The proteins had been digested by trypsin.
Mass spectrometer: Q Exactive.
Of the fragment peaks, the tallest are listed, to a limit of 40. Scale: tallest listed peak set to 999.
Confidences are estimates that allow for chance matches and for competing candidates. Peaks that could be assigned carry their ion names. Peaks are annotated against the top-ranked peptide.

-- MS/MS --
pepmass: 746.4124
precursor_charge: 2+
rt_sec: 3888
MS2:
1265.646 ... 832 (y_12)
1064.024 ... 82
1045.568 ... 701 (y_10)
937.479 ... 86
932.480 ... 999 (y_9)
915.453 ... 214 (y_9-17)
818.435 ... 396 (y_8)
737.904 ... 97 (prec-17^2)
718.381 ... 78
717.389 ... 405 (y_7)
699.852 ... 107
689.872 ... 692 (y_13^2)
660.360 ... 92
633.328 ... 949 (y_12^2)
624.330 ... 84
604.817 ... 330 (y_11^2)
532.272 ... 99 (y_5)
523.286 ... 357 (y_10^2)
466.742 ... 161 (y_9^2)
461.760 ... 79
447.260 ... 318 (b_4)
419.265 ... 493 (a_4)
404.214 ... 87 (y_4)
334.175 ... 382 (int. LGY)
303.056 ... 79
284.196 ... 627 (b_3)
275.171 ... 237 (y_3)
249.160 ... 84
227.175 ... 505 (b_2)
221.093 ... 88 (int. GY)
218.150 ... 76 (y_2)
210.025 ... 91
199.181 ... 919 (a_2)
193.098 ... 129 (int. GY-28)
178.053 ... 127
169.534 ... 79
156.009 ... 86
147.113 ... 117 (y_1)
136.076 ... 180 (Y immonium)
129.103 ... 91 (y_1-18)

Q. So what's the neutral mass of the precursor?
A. 1490.810 Da [(m/z − 1.00728) × 2].

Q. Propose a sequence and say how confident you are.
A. ILGYINTGKQEGAK (confidence 99%)